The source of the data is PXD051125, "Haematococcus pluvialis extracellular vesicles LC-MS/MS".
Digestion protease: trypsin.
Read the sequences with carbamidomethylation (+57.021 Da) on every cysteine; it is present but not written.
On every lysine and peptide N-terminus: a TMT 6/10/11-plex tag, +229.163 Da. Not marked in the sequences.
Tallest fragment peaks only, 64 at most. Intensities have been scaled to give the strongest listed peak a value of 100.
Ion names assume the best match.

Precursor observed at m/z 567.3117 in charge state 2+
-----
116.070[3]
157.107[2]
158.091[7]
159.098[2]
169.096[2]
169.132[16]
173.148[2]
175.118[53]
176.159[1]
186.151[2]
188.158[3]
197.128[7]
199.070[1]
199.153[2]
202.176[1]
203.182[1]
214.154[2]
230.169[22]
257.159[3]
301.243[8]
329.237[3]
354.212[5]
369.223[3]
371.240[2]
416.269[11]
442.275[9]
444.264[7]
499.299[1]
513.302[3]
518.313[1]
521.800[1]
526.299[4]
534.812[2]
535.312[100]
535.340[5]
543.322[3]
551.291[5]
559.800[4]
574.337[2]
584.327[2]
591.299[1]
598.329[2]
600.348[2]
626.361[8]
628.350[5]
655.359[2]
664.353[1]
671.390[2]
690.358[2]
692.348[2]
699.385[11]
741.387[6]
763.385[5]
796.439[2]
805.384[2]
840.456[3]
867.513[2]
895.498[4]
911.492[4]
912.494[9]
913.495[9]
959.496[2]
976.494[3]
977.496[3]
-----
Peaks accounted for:
y1-H2O	157.107
y1-NH3	158.091
y1	175.118
whole tag	230.169
y2-NH3	257.159
a1	301.243
b1	329.237
y3-NH3	354.212
y3	371.240
a2	416.269
y4	442.275
b2	444.264
y5-NH3	526.299
p-CH4SO++	535.312
y5	543.322
b3	591.299
y6-CH4SO	626.361
b4-CH4SO	628.350
a4	664.353
y6	690.358
b4	692.348
b5-CH4SO	699.385
y7-CH4SO	741.387
b5	763.385
b6-CH4SO	796.439
y7	805.384
b7	959.496
Best candidate: VDM(ox)TAPVR (prob. 0.99)
Modified residues: oxidation on M3
Calculated mass: 1132.6113 Da
Mass error: -2.2 ppm
Intensity explained: 70%
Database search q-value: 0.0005